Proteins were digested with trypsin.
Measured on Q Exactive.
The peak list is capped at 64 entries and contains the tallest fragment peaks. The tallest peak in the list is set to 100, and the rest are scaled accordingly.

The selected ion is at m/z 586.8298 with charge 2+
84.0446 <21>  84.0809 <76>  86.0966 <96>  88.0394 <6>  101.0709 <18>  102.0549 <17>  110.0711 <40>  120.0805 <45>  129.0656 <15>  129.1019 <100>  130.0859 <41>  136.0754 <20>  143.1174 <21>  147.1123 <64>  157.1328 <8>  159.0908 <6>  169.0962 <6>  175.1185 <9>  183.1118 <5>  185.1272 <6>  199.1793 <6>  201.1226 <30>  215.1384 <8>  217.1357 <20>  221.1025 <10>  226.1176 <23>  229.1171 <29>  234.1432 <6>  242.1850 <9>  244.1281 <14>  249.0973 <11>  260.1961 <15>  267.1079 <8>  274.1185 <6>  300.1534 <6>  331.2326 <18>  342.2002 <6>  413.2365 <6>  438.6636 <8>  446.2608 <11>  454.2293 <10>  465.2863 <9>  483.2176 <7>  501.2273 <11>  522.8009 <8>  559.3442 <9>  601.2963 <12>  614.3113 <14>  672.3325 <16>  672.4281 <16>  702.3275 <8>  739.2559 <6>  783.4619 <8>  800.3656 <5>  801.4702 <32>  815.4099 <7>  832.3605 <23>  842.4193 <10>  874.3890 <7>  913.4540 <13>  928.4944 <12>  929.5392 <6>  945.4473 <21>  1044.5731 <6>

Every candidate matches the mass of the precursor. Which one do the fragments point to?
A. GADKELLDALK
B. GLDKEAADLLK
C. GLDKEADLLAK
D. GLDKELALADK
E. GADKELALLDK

A, GADKELLDALK.

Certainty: 99%
Fragment assignments: Imm-E-H2O at 84.0446 | Imm-K-NH3 at 84.0809 | Imm-L/I at 86.0966 | Imm-D at 88.0394 | a2 at 101.0709 | Imm-E at 102.0549 | b2 at 129.0656 | y1-H2O at 129.1019 | y1-NH3 at 130.0859 | y1 at 147.1123 | y2-H2O at 242.1850 | y2 at 260.1961 | int. LDA at 300.1534 | y3 at 331.2326 | int. LLDA at 413.2365 | y4 at 446.2608 | y8 2+ at 465.2863 | b5-H2O at 483.2176 | b5 at 501.2273 | y9 2+ at 522.8009 | y5 at 559.3442 | b6 at 614.3113 | y6 at 672.4281 | y7-H2O at 783.4619 | y7 at 801.4702 | b8 at 842.4193 | b9 at 913.4540
Probably mixed in: VELC[Carbamidomethyl]AFSGYK, charge 2, m/z 587.29; its peaks: b2 at 229.1171 | b3 at 342.2002 | y4 at 454.2293 | y5 at 601.2963 | y6 at 672.3325 | y7 at 832.3605 | y8 at 945.4473